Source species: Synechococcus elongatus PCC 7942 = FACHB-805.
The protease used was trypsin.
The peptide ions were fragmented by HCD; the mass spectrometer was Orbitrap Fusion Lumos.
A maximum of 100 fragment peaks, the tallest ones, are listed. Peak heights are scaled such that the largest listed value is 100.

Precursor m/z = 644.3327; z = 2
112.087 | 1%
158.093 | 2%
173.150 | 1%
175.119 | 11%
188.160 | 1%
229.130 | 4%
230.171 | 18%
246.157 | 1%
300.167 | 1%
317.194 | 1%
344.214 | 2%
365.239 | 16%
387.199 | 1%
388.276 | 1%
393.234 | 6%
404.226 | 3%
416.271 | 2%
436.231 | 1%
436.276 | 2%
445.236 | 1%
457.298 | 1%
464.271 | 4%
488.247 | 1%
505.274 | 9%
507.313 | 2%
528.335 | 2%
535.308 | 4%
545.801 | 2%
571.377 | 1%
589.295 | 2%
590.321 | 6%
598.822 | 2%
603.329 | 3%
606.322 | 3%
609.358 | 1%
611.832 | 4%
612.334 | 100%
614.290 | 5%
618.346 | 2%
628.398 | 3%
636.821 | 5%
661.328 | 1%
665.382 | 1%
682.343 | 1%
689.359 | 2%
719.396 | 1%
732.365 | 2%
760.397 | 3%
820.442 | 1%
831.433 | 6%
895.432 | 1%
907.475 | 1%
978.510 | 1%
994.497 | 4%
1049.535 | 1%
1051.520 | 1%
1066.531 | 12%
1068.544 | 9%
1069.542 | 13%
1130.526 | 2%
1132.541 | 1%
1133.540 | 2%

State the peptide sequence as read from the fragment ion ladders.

At charge 2+, a precursor m/z of 644.3327 gives a neutral mass of 1286.651 Da.

y-ion ladder, read starting at the C-terminus, from H2O plus a proton (19.018):
y1 175.119: +156.101 = R
y2 246.157: +71.038 = A
y3 317.194: +71.037 = A
y4 404.226: +87.032 = S
y5 505.274: +101.048 = T
y6 606.322: +101.048 = T
y? 895.432: +289.110 = a stretch that the mass alone does not identify
From the last y ion up to MH+: 392.23 = Y with the terminal +229.16

Start at 1.007 (a proton) and follow the b series from the N-terminus:
b1 393.234: +392.227 = Y with the terminal +229.16
b2 464.271: +71.037 = A
b3 535.308: +71.037 = A
b4 682.343: +147.035 = M(+15.99)

(tmt)-YAAM(ox)TTSAAR, calculated mass 1286.649 Da, is the peptide that was matched.

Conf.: secure, 99%
What each peak is: 612.334 [precursor-CH4SO²⁺]; 230.171 [cleaved tag]; 365.239 [a1]; 175.119 [y1]; 505.274 [y5]; 393.234 [b1]; 831.433 [y9-CH4SO]; 464.271 [b2]; 535.308 [b3]; 229.130 [y2-NH3]; 760.397 [y8-CH4SO]; 606.322 [y6]; 404.226 [y4]; 507.313 [a3]; 158.093 [y1-NH3]; 618.346 [b4-CH4SO]; 589.295 [y6-NH3]; 436.276 [a2]; 689.359 [y7-CH4SO]; 300.167 [y3-NH3]; 907.475 [b7-CH4SO]; 978.510 [b8-CH4SO]; 682.343 [b4]; 719.396 [b5-CH4SO]; 1049.535 [b9-CH4SO]; 112.087 [imm(R-NH3)]; 820.442 [b6-CH4SO]; 895.432 [y9]; 488.247 [y5-NH3]; 387.199 [y4-NH3]; 317.194 [y3]; 246.157 [y2]